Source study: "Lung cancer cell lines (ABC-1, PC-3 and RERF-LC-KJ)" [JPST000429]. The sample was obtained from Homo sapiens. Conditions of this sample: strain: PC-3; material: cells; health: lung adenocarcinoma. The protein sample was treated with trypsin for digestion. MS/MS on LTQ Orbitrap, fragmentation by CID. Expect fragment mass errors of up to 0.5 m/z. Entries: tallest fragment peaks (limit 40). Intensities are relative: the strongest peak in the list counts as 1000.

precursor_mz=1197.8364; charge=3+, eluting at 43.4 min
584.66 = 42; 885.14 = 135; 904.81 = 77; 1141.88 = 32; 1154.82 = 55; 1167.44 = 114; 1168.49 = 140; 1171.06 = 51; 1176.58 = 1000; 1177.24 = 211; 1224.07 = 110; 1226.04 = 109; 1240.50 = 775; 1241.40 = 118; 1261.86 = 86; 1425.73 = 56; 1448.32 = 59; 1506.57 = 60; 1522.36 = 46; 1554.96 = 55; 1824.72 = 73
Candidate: QEPEVNGGSGDAVPSGNEVSENM[Oxidation]EEEAENQAESR (confidence 60%); alternatively none of these (confidence 40%)
Precursor neutral mass: 3590.487 Da
Peak identities: y8+ at 904.81; y15++ at 885.14; y21++ at 1176.58; y22++ at 1226.04; y23++ at 1261.86; y28++ at 1448.32; y30++ at 1554.96; b12+ at 1141.88; b13+ at 1240.50; b13+ M+1 at 1241.40